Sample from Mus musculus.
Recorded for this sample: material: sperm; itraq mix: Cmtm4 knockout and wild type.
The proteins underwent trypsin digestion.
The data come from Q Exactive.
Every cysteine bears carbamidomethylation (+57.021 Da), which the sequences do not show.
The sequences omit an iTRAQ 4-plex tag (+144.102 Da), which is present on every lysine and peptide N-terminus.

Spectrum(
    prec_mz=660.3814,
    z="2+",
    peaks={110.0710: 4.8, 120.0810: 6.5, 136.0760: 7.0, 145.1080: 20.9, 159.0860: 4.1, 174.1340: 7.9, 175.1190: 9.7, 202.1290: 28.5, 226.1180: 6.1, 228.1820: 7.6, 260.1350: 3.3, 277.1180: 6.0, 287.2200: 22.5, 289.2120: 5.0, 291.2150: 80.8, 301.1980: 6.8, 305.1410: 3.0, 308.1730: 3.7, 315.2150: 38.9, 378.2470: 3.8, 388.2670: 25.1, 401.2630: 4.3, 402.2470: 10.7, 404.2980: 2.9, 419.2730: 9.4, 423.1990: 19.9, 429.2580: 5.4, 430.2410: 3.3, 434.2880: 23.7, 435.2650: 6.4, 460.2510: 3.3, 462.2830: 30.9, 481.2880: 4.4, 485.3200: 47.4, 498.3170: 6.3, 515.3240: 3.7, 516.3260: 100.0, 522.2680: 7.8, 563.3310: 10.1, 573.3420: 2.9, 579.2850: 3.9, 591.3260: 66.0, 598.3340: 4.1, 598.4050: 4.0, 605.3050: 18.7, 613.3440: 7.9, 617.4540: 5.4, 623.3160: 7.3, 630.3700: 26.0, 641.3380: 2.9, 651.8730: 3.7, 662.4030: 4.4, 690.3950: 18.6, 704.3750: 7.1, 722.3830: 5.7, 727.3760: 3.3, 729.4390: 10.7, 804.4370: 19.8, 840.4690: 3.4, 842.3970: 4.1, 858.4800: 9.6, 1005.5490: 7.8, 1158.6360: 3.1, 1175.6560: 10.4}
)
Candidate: GLFEVNPQK (confidence 99%)
PTMs: only the fixed ones
Calculated monoisotopic mass: 1318.7489 Da
Explained intensity: 69%
Cleavages seen: 8 of 8
Protein match: Adipocyte plasma membrane-associated protein (Apmap, Q9D7N9)
Protein positions: 170-178
Organism: Mus musculus
Measured neutral mass: 1318.748 Da
Identified fragments: 120.0810 (immonium F) | 145.1080 (cleaved tag) | 174.1340 (a(1)) | 202.1290 (b(1)) | 226.1180 (internal-PQ) | 277.1180 (internal-FE) | 287.2200 (a(2)) | 291.2150 (y(1)) | 315.2150 (b(2)) | 401.2630 (y(2)-H2O) | 402.2470 (y(2)-NH3) | 419.2730 (y(2)) | 434.2880 (a(3)) | 462.2830 (b(3)) | 498.3170 (y(3)-H2O) | 516.3260 (y(3)) | 563.3310 (a(4)) | 591.3260 (b(4)) | 613.3440 (y(4)-NH3) | 630.3700 (y(4)) | 651.8730 (parent-NH3²⁺) | 662.4030 (a(5)) | 690.3950 (b(5)) | 729.4390 (y(5)) | 804.4370 (b(6)) | 840.4690 (y(6)-H2O) | 858.4800 (y(6)) | 1005.5490 (y(7))